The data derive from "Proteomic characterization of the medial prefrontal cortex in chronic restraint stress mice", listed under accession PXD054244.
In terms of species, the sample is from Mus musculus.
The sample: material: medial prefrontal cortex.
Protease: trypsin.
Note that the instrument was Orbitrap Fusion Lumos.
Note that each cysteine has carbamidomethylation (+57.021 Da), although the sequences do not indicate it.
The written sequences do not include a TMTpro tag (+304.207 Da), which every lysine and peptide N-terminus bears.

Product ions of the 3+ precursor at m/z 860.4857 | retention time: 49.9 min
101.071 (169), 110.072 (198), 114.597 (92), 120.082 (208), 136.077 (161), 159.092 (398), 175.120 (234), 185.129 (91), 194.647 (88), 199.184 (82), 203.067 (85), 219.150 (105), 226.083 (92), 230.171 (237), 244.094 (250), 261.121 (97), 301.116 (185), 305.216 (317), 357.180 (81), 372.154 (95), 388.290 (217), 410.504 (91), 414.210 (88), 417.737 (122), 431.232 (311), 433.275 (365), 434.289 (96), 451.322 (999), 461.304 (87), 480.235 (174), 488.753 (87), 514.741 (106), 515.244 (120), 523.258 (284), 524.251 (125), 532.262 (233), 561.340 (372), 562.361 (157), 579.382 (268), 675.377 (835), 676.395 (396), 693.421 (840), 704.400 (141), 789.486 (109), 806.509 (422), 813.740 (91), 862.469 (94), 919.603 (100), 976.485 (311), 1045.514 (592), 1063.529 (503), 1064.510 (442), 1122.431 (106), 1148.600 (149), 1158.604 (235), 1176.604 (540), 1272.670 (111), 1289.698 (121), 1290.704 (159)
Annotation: {"451.322": "y1 +K", "579.382": "y2 +Q", "693.421": "y3 +N", "806.509": "y4 +I", "919.603": "y5 +L", "433.275": "b1 +Q", "561.340": "b2 +Q", "675.377": "b3 +N", "976.485": "b5 +WD", "1063.529": "b6 +S", "1176.604": "b7 +L", "1289.698": "b8 +I", "562.361": "y2-NH3", "676.395": "y3-NH3", "789.486": "y4-NH3", "1045.514": "b6-H2O", "1158.604": "b7-H2O", "1272.670": "b8-NH3", "185.129": "int(IA)", "203.067": "int(DS)", "244.094": "int(DQ)", "301.116": "int(GDQ)", "357.180": "int(DQL)", "372.154": "int(AGDQ)", "101.071": "imm(Q)", "159.092": "imm(W)", "305.216": "cleaved tag", "1290.704": "b8 M+1"}
Sequences that fit:
1. QQNWDSLIAGDQLINQK (confidence 90%)
Chemical formula: C101[13C]14H185N27[15N]4O35
Calculated mass: 2578.4000 Da
Explained intensity: 66%
Backbone bonds with an ion: 12 of 16
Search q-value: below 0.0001
Protein match: Synaptojanin-1 (Synj1, Q8CHC4)
Location: 748-764
Taxon: Mus musculus
Observed mass: 2578.435 Da